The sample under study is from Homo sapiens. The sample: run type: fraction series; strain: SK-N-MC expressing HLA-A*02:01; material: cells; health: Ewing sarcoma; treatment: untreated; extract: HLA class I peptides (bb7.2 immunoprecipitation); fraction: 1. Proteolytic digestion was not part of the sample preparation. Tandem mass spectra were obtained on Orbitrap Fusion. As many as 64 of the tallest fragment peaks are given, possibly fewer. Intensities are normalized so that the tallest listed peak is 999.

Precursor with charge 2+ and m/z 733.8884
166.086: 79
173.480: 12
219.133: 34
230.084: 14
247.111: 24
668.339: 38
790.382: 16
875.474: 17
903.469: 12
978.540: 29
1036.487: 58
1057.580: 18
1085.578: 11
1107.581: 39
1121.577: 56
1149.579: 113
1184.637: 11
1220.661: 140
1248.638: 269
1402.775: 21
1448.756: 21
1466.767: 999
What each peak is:
* 219.13 = y2
* 978.54 = y8
* 1107.58 = y9
* 1220.66 = y10
* 247.11 = b2
* 1036.49 = b8
* 1149.58 = b9
* 1248.64 = b10
* 668.34 = b11 2+
* 1085.58 = b9-CH4SO
* 1184.64 = b10-CH4SO
* 1121.58 = a9
* 1466.77 = precursor
Peptide: VM(+15.99)LENYRNLVSL
Posterior probability: 0.99
Elemental formula: C64H107N17O20S
Monoisotopic mass: 1465.7599 Da
Mass error: +1.6 ppm
Matched intensity: 90%
Bonds covered: 7 of 11
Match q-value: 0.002
Neutral mass: 1465.762 Da
Order not fixed by the main ion series: V1-M2, N5-N8